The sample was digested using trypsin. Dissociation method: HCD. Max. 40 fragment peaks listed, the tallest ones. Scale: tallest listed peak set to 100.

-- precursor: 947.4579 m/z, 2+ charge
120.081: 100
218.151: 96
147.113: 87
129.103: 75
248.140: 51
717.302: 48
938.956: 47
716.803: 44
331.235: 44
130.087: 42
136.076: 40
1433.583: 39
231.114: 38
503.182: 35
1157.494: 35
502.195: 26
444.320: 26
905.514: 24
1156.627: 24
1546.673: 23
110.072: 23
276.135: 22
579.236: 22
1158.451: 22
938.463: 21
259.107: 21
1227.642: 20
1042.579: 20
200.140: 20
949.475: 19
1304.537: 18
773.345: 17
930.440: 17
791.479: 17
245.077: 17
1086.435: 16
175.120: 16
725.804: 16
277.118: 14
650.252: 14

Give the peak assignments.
{"y1": 147.113, "y2": 218.151, "y3": 331.235, "y4": 444.320, "y7": 791.479, "y8": 905.514, "y9": 1042.579, "y10": 1156.627, "y11": 1227.642, "b2": 276.135, "b12++": 725.804, "y1-H2O": 129.103, "y1-NH3": 130.087, "y2-H2O": 200.140, "b2-NH3": 259.107, "b4-H2O": 502.195, "b4-NH3": 503.182, "b5-NH3": 650.252, "b9-NH3": 1086.435, "b10-NH3++": 579.236, "b11-NH3": 1304.537, "b12-NH3": 1433.583, "b12-H2O++": 716.803, "b12-NH3++": 717.302, "b13-NH3": 1546.673, "b13-H2O++": 773.345, "a2": 248.140, "prec-H2O++": 938.463, "prec-NH3++": 938.956, "int ED": 245.077, "int FE": 277.118, "imm H": 110.072, "imm F": 120.081}

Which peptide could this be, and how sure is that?
QFEDFANHNAFELLAK - very high, 99%

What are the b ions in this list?
b2 and b12.

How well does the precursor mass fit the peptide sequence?
The error is -2.4 ppm, given a calculated m/z of 947.4601.

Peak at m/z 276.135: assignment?
m/z 276.135, ion b2, the first 2 residues (QF), charge 1+.

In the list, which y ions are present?
y1, y2, y3, y4, y7, y8, y9, y10 and y11.